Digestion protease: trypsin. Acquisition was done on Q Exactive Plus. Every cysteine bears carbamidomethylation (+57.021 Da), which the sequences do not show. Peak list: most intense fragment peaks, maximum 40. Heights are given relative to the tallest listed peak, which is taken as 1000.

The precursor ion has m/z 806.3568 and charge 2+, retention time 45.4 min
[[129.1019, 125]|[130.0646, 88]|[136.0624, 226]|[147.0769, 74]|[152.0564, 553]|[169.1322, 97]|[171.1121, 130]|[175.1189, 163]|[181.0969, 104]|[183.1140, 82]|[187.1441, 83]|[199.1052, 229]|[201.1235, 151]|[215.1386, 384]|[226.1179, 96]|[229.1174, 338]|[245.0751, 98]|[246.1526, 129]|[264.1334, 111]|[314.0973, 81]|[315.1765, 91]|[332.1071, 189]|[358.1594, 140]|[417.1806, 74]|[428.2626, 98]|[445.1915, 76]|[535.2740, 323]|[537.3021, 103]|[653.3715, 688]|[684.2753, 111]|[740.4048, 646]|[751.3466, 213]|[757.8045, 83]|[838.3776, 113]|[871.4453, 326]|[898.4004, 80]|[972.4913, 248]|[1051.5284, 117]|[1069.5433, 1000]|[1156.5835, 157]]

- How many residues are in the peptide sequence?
  Its length is 14 residues.

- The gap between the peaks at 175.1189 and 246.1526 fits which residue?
  They sit 71.0337 apart, and that matches alanine (A) (residue mass 71.0371).

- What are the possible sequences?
  1. IDESPTMSPQLS[+79.9663]AR - confident, 99%

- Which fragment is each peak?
  y1 = 175.1189, y2 = 246.1526, y6 = 751.3466, y7 = 838.3776, b2 = 229.1174, b3 = 358.1594, b4 = 445.1915, y3-H3PO4 = 315.1765, y4-H3PO4 = 428.2626, y6-H3PO4 = 653.3715, y7-H3PO4 = 740.4048, y8-H3PO4 = 871.4453, y9-H3PO4 = 972.4913, y10-H3PO4 = 1069.5433, y10-H3PO4++ = 535.2740, y11-H3PO4 = 1156.5835, a2 = 201.1235, PT-CO internal = 171.1121, PT-H2O internal = 181.0969, PT internal = 199.1052, PQ internal = 226.1179, DE internal = 245.0751, DES-H2O internal = 314.0973, DES internal = 332.1071, SPTM internal = 417.1806

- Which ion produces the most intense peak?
  At m/z 1069.5433: y10-H3PO4, corresponding to the last 10 residues (PTMSPQLSAR), charge 1+ after loss of phosphoric acid.

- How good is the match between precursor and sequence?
  The error is -1.3 ppm, given a calculated m/z of 806.3578.